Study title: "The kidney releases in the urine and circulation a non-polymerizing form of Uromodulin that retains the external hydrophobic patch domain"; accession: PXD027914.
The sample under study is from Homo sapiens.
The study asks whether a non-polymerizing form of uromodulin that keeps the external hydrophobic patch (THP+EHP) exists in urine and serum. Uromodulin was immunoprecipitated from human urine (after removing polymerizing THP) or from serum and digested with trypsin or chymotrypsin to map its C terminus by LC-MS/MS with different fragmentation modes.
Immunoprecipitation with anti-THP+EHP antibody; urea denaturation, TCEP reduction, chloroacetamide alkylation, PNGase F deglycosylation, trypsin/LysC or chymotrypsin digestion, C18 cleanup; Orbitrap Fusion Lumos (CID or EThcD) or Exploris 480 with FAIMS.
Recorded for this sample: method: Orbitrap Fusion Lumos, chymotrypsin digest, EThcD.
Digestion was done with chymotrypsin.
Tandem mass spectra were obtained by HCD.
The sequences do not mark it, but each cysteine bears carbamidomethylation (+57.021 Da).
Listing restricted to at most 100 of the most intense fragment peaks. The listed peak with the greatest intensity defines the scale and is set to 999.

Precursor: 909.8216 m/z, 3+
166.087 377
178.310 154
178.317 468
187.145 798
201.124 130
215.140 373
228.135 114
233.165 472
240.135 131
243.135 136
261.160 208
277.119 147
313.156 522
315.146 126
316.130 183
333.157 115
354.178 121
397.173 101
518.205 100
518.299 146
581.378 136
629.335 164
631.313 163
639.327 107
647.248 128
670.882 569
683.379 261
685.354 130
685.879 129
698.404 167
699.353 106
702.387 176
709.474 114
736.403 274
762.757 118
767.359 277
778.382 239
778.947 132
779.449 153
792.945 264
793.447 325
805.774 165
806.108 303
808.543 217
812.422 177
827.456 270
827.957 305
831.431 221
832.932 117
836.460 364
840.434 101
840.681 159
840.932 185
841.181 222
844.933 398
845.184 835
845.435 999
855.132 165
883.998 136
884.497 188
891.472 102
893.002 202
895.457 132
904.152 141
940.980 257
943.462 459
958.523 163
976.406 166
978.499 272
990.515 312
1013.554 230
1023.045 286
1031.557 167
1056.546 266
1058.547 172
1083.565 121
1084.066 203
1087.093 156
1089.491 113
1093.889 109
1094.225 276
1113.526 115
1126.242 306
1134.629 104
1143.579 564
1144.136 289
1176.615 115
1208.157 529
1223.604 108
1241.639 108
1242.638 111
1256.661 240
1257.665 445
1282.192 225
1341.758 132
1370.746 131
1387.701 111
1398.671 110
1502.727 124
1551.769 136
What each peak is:
* 166.09 = y1 +F
* 313.16 = y2 +F
* 683.38 = y5 +KLE
* 812.42 = y6 +E
* 943.46 = y7 +M
* 1056.55 = y8 +I
* 1143.58 = y9 +S
* 1256.66 = y10 +L
* 1387.70 = y11 +M
* 1502.73 = y12 +D
* 215.14 = b2 +TL
* 581.38 = b5 +PRI
* 709.47 = b6 +K
* 808.54 = b7 +V
* 670.88 = b12^2
* 736.40 = b13^2 +M
* 792.95 = b14^2 +L
* 836.46 = b15^2 +S
* 893.00 = b16^2 +I
* 958.52 = b17^2 +M
* 1023.05 = b18^2 +E
* 1087.09 = b19^2 +K
* 1208.16 = b21^2 +LE
* 685.35 = y11-H2O^2
* 827.46 = b15-H2O^2
* 884.00 = b16-H2O^2
* 884.50 = b16-NH3^2
* 1134.63 = b20-H2O^2
* 187.15 = a2
* 904.15 = p-NH3^3
* 518.30 = internal KLEF
* 793.45 = b14^2 isotope
* 827.96 = b15-H2O^2 isotope
Peptide call: TLPRIKVTTSQDMLSIMEKLEFF (near certain, 99%)
Modifications: none
Molecular formula: C123H203N29O36S2
Explained intensity: 41%
Backbone bonds with an ion: 15 of 22
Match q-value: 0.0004
Observed mass: 2726.443 Da